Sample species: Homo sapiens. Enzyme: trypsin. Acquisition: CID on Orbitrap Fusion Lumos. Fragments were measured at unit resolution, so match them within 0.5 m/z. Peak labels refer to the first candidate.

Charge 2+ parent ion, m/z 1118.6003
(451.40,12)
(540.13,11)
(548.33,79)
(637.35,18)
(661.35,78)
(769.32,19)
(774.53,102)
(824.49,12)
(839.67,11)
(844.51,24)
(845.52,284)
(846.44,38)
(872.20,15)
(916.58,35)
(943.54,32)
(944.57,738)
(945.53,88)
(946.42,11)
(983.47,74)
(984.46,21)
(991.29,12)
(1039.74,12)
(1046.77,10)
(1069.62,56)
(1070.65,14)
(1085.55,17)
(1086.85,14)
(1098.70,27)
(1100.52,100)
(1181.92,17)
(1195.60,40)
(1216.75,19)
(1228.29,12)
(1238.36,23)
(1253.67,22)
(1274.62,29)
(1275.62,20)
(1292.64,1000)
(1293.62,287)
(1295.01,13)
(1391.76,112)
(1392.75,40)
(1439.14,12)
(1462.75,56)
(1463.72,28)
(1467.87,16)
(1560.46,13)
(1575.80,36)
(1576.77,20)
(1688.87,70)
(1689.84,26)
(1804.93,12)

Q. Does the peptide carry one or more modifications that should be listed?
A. Yes, the peptide carries a TMTpro tag on the N-terminus.

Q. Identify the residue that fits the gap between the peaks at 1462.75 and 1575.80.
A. Delta = 113.05; match: leucine or isoleucine (L/I) (residue mass 113.08).

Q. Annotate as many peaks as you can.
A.
y9 983.47
y10 +D 1098.70
y11 +P 1195.60
y12 +P 1292.64
y13 +V 1391.76
y14 +A 1462.75
y15 +L 1575.80
y16 +L 1688.87
b2 +(+304.21)-QD 548.33
b3 +L 661.35
b4 +L 774.53
b5 +A 845.52
b6 +V 944.57
b9 +PPD 1253.67
b11 +LT 1467.87
y12-H2O 1274.62
a6 916.58
b5 M+1 846.44
b6 M+1 945.53
y9 M+1 984.46
y12 M+1 1293.62
y13 M+1 1392.75
y14 M+1 1463.72
y15 M+1 1576.77
y16 M+1 1689.84

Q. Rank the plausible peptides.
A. (+304.21)-QDLLAVPPDLTSAAAMYR (99%)

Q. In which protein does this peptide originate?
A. Netrin receptor UNC5C (UNC5C, O95185), residues 433 to 450.

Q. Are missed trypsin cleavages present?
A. No missed cleavages.

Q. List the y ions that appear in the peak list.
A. y9, y10, y11, y12, y13, y14, y15 and y16.

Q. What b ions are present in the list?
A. b2, b3, b4, b5, b6, b9 and b11.